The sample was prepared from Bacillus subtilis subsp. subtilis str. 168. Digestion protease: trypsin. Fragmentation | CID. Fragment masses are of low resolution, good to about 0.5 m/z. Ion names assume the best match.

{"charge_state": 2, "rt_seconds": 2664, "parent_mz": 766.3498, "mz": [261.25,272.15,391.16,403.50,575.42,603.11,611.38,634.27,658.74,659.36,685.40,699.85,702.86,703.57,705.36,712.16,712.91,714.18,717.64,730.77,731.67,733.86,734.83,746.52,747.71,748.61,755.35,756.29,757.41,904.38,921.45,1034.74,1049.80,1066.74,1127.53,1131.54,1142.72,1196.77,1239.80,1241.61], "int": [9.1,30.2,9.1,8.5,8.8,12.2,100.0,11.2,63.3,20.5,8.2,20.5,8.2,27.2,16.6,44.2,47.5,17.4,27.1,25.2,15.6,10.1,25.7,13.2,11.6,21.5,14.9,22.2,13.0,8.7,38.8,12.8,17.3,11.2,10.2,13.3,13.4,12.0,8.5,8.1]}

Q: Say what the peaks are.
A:
261.25: b2
272.15: y2
611.38: y5
634.27: b5
921.45: b8
1131.54: b10

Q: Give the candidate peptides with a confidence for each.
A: M[+15.9949]IDEETGEPIEPR (0.98)

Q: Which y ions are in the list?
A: y2 and y5.